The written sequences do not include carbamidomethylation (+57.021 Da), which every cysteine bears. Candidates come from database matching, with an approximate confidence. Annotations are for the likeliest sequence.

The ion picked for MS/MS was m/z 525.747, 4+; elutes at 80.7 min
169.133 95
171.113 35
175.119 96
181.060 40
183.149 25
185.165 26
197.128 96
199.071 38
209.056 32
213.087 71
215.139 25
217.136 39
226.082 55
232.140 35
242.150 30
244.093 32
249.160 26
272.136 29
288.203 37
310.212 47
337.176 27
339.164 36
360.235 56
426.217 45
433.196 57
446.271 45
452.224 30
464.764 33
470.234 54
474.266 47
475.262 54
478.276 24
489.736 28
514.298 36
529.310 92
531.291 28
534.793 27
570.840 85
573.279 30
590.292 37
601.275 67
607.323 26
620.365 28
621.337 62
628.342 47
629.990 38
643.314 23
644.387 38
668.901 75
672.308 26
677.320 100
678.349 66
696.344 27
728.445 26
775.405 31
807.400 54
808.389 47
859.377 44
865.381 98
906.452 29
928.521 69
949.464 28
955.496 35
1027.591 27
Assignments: y6+ (677.32), y8+ (865.38), y8++ (433.20), y3+ (360.24), b2-H2O+ (226.08), y4+ (475.26), y5+ (590.29), y6++ (339.16), b2+ (244.09), y9++ (489.74)
Likeliest peptide: ENPDVKEFYLGMSDDGRK
Confidence in the match: 0.90
Modifications: none | Chemical formula: C90H138N24O32S | Monoisotopic mass: 2098.9630 Da | Explained intensity: 19% | Cleavages seen: 7 of 17 | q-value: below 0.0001 | From protein: Branched-chain amino acid ABC transporter, ATP-binding protein (SPO3290, Q5LNC2) | Precursor neutral mass: 2098.959 Da
Apparently also in the isolation window: AGIEAEVFGR/2 at m/z 524.78, with y1+ (175.12), y2+ (232.14), b3+ (242.15), y4+ (478.28), y5+ (607.32), y7+ (807.40)

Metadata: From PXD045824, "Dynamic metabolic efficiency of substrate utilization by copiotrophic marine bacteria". Species listed for the study: Alteromonas macleodii and Ruegeria pomeroyi DSS-3. Sample details: strain: DSS-3; material: cells; medium: glucose + acetate. Digestion was done with trypsin. The instrument was Orbitrap Fusion.